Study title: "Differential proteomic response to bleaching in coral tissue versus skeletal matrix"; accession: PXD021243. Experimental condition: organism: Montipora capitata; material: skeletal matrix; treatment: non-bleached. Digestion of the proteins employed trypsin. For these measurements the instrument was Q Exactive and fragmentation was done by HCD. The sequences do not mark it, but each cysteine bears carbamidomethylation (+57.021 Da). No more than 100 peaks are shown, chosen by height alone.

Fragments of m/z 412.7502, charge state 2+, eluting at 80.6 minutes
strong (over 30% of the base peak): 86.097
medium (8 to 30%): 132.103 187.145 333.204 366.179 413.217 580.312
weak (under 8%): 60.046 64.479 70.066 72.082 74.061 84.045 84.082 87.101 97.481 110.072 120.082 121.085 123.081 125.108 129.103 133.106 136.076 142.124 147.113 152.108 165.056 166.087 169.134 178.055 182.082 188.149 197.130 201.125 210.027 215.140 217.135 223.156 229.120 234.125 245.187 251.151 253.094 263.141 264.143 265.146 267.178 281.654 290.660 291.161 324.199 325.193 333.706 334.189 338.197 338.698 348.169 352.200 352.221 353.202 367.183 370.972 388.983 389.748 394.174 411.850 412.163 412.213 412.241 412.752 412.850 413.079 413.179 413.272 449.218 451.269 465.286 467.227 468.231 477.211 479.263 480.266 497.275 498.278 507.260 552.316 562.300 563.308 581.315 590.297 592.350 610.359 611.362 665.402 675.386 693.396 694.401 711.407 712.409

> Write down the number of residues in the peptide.
Number of residues: 7.

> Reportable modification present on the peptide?
No, none.

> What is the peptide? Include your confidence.
LTLHDLL
Confidence: very strong, 98%

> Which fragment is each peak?
74.061: imm T, 86.097: imm L/I, 87.101: imm L/I isotope, 110.072: imm H, 132.103: y1+, 133.106: y1+ isotope, 187.145: a2+, 188.149: a2+ isotope, 197.130: b2-H2O+, 201.125: internal DL-CO, 215.140: b2+, 223.156: internal LH-CO, 229.120: internal DL, 245.187: y2+, 251.151: internal LH, 253.094: internal HD, 281.654: b5-H2O++, 290.660: b5++, 291.161: b5++ isotope, 334.189: internal TLH-H2O, 338.197: b6-H2O++, 338.698: b6-H2O++ isotope, 352.200: internal TLH, 353.202: internal TLH isotope, 366.179: internal LHD, 367.183: internal LHD isotope, 412.752: precursor++, 465.286: b4+, 467.227: internal TLHD, 468.231: internal TLHD isotope, 479.263: y4-H2O+, 480.266: y4-H2O+ isotope, 497.275: y4+, 498.278: y4+ isotope, 552.316: a5+, 562.300: b5-H2O+, 563.308: b5-H2O+ isotope, 580.312: b5+, 581.315: b5+ isotope, 592.350: y5-H2O+, 610.359: y5+, 611.362: y5+ isotope, 665.402: a6+, 675.386: b6-H2O+, 693.396: b6+, 694.401: b6+ isotope, 711.407: y6+, 712.409: y6+ isotope

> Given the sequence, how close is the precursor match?
+6.7 ppm, based on a calculated m/z of 412.7475.

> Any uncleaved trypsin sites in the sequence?
No missed cleavages.